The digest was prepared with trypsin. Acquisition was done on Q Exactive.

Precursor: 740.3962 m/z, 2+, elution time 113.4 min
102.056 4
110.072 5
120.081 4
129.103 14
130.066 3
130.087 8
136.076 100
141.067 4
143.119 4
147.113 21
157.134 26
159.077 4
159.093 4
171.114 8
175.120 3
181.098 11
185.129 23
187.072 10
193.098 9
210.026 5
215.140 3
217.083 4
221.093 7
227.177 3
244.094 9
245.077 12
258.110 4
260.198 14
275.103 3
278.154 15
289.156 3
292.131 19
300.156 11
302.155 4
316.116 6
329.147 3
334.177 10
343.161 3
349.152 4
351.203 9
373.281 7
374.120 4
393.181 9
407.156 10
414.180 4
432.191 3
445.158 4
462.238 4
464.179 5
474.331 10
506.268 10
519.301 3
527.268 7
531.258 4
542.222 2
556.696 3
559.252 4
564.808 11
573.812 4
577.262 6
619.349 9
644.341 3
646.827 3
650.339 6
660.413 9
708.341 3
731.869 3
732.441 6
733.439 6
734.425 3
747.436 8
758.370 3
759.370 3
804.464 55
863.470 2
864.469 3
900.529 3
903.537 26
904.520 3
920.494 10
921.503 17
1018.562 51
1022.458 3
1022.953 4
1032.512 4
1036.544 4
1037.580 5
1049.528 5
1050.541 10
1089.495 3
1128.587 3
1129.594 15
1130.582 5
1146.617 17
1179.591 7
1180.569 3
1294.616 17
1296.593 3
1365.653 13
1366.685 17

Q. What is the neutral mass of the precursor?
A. In daltons, 1478.778, from (m/z − 1.00728) × 2.

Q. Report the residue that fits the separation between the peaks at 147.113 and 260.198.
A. Observed difference: 113.085. Matching residue: leucine or isoleucine (L/I). Residue mass: 113.084.

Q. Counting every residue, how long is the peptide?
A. 13 residues.

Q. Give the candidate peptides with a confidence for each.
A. LGYQDVGSWTILK
Certainty: high, 99%

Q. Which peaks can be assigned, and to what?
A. 129.10 -> y1-H2O, 130.09 -> y1-NH3, 136.08 -> imm. Y, 143.12 -> a2, 147.11 -> y1, 159.09 -> imm. W, 171.11 -> b2, 193.10 -> int GY-CO, 215.14 -> int TI, 221.09 -> int GY, 227.18 -> int IL, 244.09 -> int QD, 260.20 -> y2, 292.13 -> int YQ, 334.18 -> b3, 343.16 -> int QDV, 349.15 -> int GYQ, 373.28 -> y3, 407.16 -> int YQD, 432.19 -> int GSWT, 462.24 -> b4, 464.18 -> int GYQD, 474.33 -> y4, 559.25 -> b5-H2O, 564.81 -> y10-H2O 2+, 573.81 -> y10 2+, 577.26 -> b5, 646.83 -> y11-NH3 2+, 660.41 -> y5, 747.44 -> y6, 804.46 -> y7, 903.54 -> y8, 1018.56 -> y9, 1089.50 -> b10-H2O, 1129.59 -> y10-NH3, 1146.62 -> y10
Looks chimeric with: IADEEGMLLLDMK, charge 2, m/z 739.37; its peaks: 185.13 -> b2, 278.15 -> y2, 300.16 -> b3, 393.18 -> y3, 506.27 -> y4, 619.35 -> y5, 863.47 -> y7, 920.49 -> y8